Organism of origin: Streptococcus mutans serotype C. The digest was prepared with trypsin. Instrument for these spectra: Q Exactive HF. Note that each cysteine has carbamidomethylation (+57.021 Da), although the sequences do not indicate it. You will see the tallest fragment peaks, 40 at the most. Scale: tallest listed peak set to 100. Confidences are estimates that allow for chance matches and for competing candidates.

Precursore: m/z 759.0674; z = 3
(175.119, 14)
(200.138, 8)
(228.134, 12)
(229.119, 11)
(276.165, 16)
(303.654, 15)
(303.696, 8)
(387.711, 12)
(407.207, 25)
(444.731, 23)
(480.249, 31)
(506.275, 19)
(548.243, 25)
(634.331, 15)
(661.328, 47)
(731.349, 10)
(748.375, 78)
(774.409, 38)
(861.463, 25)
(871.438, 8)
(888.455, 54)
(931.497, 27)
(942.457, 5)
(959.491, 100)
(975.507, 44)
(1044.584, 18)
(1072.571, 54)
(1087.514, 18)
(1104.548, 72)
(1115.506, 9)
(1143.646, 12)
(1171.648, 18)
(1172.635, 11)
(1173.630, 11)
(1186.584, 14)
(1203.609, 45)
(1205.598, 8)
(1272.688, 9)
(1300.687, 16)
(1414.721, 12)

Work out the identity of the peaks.
mz,ion
175.12,y1 +R
276.17,y2 +T
407.21,y3 +M
506.28,y4 +V
634.33,y5 +Q
748.38,y6 +N
861.46,y7 +I
975.51,y8 +N
1104.55,y9 +E
1203.61,y10 +V
548.24,b4
661.33,b5 +L
774.41,b6 +L
387.71,b6(2+)
888.46,b7 +N
444.73,b7(2+)
959.49,b8 +A
480.25,b8(2+)
1072.57,b9 +L
1171.65,b10 +V
1300.69,b11 +E
1414.72,b12 +N
731.35,y6-NH3
1087.51,y9-NH3
1186.58,y10-NH3
871.44,b7-NH3
942.46,b8-NH3
931.50,a8
1044.58,a9
1143.65,a10
1272.69,a11
200.14,int(LN-CO)
228.13,int(LN)
229.12,int(DL)

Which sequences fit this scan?
REFDLLNALVENINQVMTR
Match probability: 99%

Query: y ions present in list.
y1, y2, y3, y4, y5, y6, y7, y8, y9 and y10.

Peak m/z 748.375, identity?
The peak at m/z 748.375 belongs to y6, i.e. the last 6 residues (NQVMTR), charge 1+.